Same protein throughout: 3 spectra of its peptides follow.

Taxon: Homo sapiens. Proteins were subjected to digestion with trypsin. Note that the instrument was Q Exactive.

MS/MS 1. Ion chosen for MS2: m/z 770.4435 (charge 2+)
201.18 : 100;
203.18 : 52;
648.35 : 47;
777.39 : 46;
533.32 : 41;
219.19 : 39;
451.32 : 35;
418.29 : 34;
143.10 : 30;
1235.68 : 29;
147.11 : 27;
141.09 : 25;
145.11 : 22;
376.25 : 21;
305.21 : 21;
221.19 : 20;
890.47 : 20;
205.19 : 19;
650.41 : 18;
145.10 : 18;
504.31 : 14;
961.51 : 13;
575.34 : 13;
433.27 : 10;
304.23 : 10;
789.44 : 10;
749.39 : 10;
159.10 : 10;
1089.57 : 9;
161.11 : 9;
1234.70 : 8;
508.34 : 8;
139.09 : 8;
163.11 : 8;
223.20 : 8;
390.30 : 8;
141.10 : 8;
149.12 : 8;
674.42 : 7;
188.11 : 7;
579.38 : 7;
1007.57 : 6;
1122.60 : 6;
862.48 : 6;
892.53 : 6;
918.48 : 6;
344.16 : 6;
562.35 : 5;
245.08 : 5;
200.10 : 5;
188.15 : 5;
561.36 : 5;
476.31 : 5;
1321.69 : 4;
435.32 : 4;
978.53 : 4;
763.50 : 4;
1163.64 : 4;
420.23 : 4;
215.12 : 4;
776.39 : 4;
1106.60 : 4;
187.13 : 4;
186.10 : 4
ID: [iTRAQ8plex]-LDDEIAQK[iTRAQ8plex]
Confidence in the match: firm, 99%
Peak identities:
| m/z | ion |
|---|---|
| 390.30 | a1 |
| 418.29 | b1 |
| 451.32 | y1 |
| 533.32 | b2 |
| 561.36 | y2-H2O |
| 562.35 | y2-NH3 |
| 579.38 | y2 |
| 648.35 | b3 |
| 650.41 | y3 |
| 749.39 | a4 |
| 763.50 | y4 |
| 777.39 | b4 |
| 862.48 | a5 |
| 890.47 | b5 |
| 892.53 | y5 |
| 961.51 | b6 |
| 1007.57 | y6 |
| 1089.57 | b7 |
| 1122.60 | y7 |

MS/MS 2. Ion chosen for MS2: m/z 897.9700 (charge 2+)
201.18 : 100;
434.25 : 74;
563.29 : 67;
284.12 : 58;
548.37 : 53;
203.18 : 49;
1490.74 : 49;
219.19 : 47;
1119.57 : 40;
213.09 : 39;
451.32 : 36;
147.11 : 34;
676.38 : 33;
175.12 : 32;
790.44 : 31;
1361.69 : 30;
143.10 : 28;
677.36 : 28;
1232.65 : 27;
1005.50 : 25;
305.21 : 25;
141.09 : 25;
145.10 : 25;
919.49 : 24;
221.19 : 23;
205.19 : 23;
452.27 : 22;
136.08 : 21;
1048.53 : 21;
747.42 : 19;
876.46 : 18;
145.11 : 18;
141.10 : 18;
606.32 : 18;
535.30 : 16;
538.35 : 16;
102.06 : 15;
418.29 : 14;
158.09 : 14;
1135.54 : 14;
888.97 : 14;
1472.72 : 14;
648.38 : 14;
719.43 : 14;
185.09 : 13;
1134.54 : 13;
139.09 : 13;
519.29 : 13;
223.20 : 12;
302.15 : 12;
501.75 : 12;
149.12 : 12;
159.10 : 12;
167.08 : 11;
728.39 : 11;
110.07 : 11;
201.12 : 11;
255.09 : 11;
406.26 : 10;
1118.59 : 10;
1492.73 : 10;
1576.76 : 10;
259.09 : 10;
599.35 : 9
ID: [iTRAQ8plex]-EELAEELASSLSGR
Confidence in the match: firm, 99%
Peak identities:
| m/z | ion |
|---|---|
| 102.06 | immonium E |
| 158.09 | y1-NH3 |
| 175.12 | y1 |
| 302.15 | y3-NH3 |
| 406.26 | a1 |
| 434.25 | b1 |
| 519.29 | y5 |
| 535.30 | a2 |
| 563.29 | b2 |
| 606.32 | y6 |
| 648.38 | a3 |
| 676.38 | b3 |
| 677.36 | y7 |
| 747.42 | b4 |
| 790.44 | y8 |
| 876.46 | b5 |
| 888.97 | precursor-H2O++ |
| 919.49 | y9 |
| 1005.50 | b6 |
| 1048.53 | y10 |
| 1118.59 | b7 |
| 1119.57 | y11 |
| 1232.65 | y12 |
| 1361.69 | y13 |

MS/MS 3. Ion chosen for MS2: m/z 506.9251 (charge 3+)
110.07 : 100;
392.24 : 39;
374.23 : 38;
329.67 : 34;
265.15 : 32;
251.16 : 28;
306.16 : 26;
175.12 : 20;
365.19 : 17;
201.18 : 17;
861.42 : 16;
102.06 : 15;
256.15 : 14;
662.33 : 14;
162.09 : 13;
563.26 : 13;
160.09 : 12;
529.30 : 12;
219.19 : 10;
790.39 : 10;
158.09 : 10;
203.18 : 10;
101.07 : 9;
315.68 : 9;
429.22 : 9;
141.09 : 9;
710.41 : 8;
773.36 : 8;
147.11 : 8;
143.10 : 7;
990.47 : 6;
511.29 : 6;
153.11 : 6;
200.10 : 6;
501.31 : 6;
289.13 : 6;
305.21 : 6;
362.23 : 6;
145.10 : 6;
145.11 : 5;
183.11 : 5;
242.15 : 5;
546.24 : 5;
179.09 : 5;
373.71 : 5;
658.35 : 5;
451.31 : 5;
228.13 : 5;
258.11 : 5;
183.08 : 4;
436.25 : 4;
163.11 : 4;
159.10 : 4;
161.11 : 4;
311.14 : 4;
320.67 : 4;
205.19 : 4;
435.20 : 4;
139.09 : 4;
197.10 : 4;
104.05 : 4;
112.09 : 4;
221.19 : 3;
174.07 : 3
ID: [iTRAQ8plex]-SHEAQVQEMR
Confidence in the match: firm, 99%
Peak identities:
| m/z | ion |
|---|---|
| 101.07 | immonium Q |
| 102.06 | immonium E |
| 104.05 | immonium M |
| 110.07 | immonium H |
| 112.09 | immonium R-NH3 |
| 158.09 | y1-NH3 |
| 175.12 | y1 |
| 200.10 | internal AQ |
| 228.13 | internal QV |
| 256.15 | b2-H2O++ |
| 258.11 | internal QE |
| 265.15 | b2++ |
| 289.13 | y2-NH3 |
| 306.16 | y2 |
| 320.67 | b3-H2O++ |
| 329.67 | b3++ |
| 365.19 | b4++ |
| 392.24 | b1 |
| 429.22 | b5++ |
| 435.20 | y3 |
| 501.31 | a2 |
| 511.29 | b2-H2O |
| 529.30 | b2 |
| 546.24 | y4-NH3 |
| 563.26 | y4 |
| 658.35 | b3 |
| 662.33 | y5 |
| 773.36 | y6-NH3 |
| 790.39 | y6 |
| 861.42 | y7 |
| 990.47 | y8 |

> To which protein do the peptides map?
Myosin-11 (MYH11, P35749).